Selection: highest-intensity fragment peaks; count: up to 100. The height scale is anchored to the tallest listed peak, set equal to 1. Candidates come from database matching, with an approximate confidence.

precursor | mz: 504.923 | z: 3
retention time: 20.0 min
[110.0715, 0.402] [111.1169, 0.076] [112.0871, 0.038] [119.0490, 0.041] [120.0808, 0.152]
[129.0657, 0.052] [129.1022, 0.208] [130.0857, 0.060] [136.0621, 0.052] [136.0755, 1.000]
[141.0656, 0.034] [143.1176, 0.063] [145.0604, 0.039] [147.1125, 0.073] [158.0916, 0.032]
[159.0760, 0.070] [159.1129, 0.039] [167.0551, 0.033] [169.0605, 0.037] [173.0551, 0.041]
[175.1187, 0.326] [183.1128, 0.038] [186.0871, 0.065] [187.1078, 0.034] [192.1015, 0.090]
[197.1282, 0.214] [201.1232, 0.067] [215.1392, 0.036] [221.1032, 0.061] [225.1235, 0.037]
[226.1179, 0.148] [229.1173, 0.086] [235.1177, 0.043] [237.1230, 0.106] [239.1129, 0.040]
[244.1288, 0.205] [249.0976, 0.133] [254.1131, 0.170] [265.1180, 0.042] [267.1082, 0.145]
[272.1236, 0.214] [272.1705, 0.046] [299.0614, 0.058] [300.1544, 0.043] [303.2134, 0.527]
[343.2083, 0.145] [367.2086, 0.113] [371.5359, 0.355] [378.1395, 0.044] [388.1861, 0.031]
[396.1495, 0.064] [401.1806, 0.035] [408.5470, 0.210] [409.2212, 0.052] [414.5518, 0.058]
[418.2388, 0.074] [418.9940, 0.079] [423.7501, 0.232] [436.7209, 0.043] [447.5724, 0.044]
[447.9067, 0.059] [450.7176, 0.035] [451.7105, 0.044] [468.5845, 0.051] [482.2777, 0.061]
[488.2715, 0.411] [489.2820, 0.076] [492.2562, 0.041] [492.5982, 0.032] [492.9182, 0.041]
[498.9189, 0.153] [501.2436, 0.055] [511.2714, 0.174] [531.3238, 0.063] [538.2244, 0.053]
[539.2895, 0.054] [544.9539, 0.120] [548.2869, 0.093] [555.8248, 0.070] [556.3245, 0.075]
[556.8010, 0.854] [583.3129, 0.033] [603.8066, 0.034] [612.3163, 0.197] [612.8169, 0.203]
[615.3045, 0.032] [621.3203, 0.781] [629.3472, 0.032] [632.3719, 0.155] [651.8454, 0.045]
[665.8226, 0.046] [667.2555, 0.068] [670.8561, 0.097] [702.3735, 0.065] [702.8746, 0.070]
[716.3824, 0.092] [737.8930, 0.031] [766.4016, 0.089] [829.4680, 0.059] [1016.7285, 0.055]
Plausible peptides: {"[Formyl]-GSVEHEISFRPAR": "75%", "GS[Formyl]VEHEISFRPAR": "5%", "other": "20%"}
Too few site-determining ions to place the modification firmly.
Protein match: Aconitate hydratase (acnA, A0A0H3CE29)
Residues: 75-87
Fragment matches, assuming the first: 556.8010 is y9^2, 621.3203 is y10^2, 488.2715 is y8^2, 110.0715 is imm H, 175.1187 is y1, 423.7501 is y7^2, 272.1236 is b3, 244.1288 is a3, 612.8169 is y10-18^2 isotope, 612.3163 is y10-18^2, 254.1131 is b3-18, 498.9189 is prec-18^3, 120.0808 is imm F, 267.1082 is EH internal, 343.2083 is y3, 249.0976 is EH-18 internal, 367.2086 is y6^2, 670.8561 is y11^2, 548.2869 is y9-17^2, 716.3824 is y6-17, 229.1173 is VE internal, 201.1232 is IS internal, 396.1495 is EHE internal, 482.2777 is y4-17, 829.4680 is y7-17, 447.9067 is y11^3 isotope, 414.5518 is y10^3, 538.2244 is b5, 378.1395 is EHE-18 internal, 447.5724 is y11^3, 173.0551 is b2, 239.1129 is EH-28 internal, 145.0604 is a2, 159.1129 is SV-28 internal, 183.1128 is IS-18 internal, 112.0871 is imm R-17, 187.1078 is SV internal, 158.0916 is y1-17, 629.3472 is y5-17

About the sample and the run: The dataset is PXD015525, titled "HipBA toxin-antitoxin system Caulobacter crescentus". Biological source: Caulobacter vibrioides NA1000. Conditions of this sample: strain: NA1000; material: cells; genotype: wild type; time: exponential phase; medium: PYE; extract: SCX fraction, IMAC phosphopeptide enrichment. Proteins were digested with trypsin. Fragment spectra were generated by HCD and measured on Q Exactive.